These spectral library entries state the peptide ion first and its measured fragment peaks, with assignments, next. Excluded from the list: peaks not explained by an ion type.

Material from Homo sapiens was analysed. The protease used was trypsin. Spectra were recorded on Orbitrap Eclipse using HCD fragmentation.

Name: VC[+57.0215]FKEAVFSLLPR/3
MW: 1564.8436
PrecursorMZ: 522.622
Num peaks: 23
120.081 610 immonium F
173.128 69 internal-SL-CO
175.119 245 y1
201.123 42 internal-SL
207.112 59 internal-FS-CO
235.107 92 internal-FS
255.146 144 y2-NH3
260.107 173 b2
272.173 271 y2
385.258 392 y3
405.212 46 internal-FKE
428.250 54 internal-KEAV
498.343 460 y4
585.375 999 y5
653.881 958 y11²⁺
732.444 687 y6
733.899 108 y12²⁺
806.429 52 a7
831.520 61 y7
834.420 320 b7
902.557 78 y8
981.496 76 b8
1031.598 151 y9
Conf.: 99%

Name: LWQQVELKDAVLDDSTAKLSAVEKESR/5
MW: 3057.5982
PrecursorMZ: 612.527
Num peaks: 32
159.092 266 immonium W
175.118 75 y1
262.152 174 y2
272.176 573 a2
300.171 373 b2
414.237 93 internal-KDAV
469.261 115 y13³⁺
469.596 119 y13³⁺+i
507.604 178 y14³⁺
509.782 128 y9²⁺
519.291 148 y4
545.946 75 y15³⁺
573.826 95 y10²⁺
583.640 281 y16³⁺
597.821 79 b10-NH3²⁺
609.346 111 y11²⁺
648.334 206 y5
659.868 126 y12²⁺
678.682 90 y19³⁺
703.387 231 y13²⁺
721.383 135 y20³⁺
747.398 139 y6
760.902 353 y14²⁺
802.084 103 y22³⁺
818.419 999 y15²⁺
874.958 710 y16²⁺
905.471 258 y8
915.484 130 y17-H2O²⁺
924.493 117 y17²⁺
960.004 78 y18²⁺
1017.525 202 y19²⁺
1018.551 274 y9
Conf.: 99%

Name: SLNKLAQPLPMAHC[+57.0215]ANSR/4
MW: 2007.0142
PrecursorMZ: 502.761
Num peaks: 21
110.071 196 immonium H
173.128 443 a2
175.118 239 y1
201.123 137 b2
300.137 77 internal-PMA
372.664 89 y6²⁺
408.180 106 y7²⁺
443.263 69 b4
447.233 75 y4
473.696 77 y8²⁺
522.229 999 y9²⁺
578.773 70 y10²⁺
579.276 80 y10²⁺+i
607.263 140 y5
627.302 123 y11²⁺
738.408 73 b7-NH3
744.321 230 y6
755.440 236 b7
815.358 247 y7
946.402 81 y8
1043.450 281 y9
Conf.: 99%

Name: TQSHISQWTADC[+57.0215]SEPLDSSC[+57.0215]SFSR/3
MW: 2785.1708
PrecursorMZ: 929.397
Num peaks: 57
110.071 12 immonium H
133.043 35 immonium C(cam)
159.091 58 immonium W
175.118 21 y1
183.148 94 internal-PL-CO
211.144 44 internal-PL
217.082 21 internal-SE
230.058 15 internal-C[+57.0215]S-H2O
248.070 18 internal-C[+57.0215]S
262.151 34 y2
276.065 31 internal-DC[+57.0215]
288.118 34 internal-TAD
326.171 65 internal-PLD
347.101 29 internal-ADC[+57.0215]
359.100 25 internal-C[+57.0215]SE-H2O
377.112 18 internal-C[+57.0215]SE
409.218 27 y3
454.206 50 b4
474.197 18 internal-WTAD
496.251 44 y4
526.249 25 b9-H2O²⁺
535.256 46 b9²⁺
539.291 39 a5
561.767 37 b10-H2O²⁺
567.288 104 b5
569.251 36 y10-H2O²⁺
578.258 195 y10²⁺
619.776 23 b11-NH3²⁺
628.289 25 b11²⁺
628.791 34 b11²⁺+i
654.317 60 b6
656.285 59 y5
743.311 78 y6
764.369 48 b7-H2O
765.359 27 b7-NH3
782.377 123 b7
830.346 290 y7
940.460 41 a8
945.371 336 y8
950.450 23 b8-H2O
951.446 24 b8-H2O+i
968.457 140 b8
1051.494 52 b9-H2O
1058.452 129 y9
1069.505 79 b9
1122.525 51 b10-H2O
1137.500 47 y10-H2O
1138.490 51 y10-NH3
1140.537 59 b10
1155.509 999 y10
1255.566 91 b11
1284.550 71 y11
1371.583 101 y12
1415.608 22 b12
1416.620 23 b12+i
1631.662 87 b14
1646.634 38 y14
Conf.: 99%